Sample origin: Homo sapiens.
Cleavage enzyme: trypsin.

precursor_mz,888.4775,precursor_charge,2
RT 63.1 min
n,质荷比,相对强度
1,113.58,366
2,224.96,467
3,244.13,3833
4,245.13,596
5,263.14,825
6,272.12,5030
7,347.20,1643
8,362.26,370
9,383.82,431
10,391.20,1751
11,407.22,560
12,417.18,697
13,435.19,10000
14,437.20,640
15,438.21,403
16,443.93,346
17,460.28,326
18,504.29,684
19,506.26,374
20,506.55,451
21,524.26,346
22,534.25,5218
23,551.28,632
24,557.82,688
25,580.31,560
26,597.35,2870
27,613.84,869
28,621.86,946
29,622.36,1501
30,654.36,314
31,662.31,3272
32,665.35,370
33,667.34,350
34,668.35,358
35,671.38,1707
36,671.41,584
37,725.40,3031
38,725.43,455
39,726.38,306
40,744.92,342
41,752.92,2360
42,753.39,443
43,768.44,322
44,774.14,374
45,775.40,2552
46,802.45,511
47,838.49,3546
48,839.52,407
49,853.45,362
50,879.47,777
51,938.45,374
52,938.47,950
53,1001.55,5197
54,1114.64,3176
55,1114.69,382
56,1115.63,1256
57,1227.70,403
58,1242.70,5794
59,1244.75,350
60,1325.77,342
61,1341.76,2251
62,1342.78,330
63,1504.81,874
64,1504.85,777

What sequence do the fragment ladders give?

From precursor m/z 888.4775 and charge 2+, the neutral mass comes to 1774.940 Da.

In the y series, reading runs from the C-terminus and begins at water plus a proton (19.018):
y(n) 347.20: +328.18 = an open gap
y(n) 460.28: +113.08 = L/I
y(n) 597.35: +137.07 = H
y(n) 725.40: +128.05 = Q
y(n) 838.49: +113.09 = L/I
y(n) 1001.55: +163.06 = Y
y(n) 1114.64: +113.09 = L/I
y(n) 1242.70: +128.06 = Q
y(n) 1341.76: +99.06 = V
How far from the last y ion to MH+? 434.19 = an open gap

b ladder as read from the N-terminus, with a proton (1.007) as the base:
b2 272.12: +271.11 = possibly D + R
b3 435.19: +163.07 = Y
b4 534.25: +99.06 = V
b5 662.31: +128.06 = Q
b6 775.40: +113.09 = L/I
b7 938.47: +163.07 = Y

From these steps alone: [271.11 Da]YVQLYLQHL[328.18 Da]. Read L as L or I.

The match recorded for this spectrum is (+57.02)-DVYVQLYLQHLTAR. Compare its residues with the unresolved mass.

271.11 = (+57.02)-DV (calculated 271.117)
328.18 = TAR (calculated 328.186)
Total: 1774.937 Da calculated, 1774.940 Da from the precursor.

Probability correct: 85%
Annotated peaks:
435.19  b3
1242.70  y10
534.25  b4
1001.55  y8
272.12  b2
244.13  a2
838.49  y7
662.31  b5
1114.64  y9
725.40  y6
597.35  y5
775.40  b6
752.92  y12^2
1341.76  y11
391.20  internal YVQ
671.38  y11^2
347.20  y3
938.47  b7
621.86  y10^2
879.47  parent-18^2
1504.85  y12
417.18  b3-18
557.82  y9^2
504.29  internal YVQL
580.31  y5-17
802.45  y13^2
506.26  a4
460.28  y4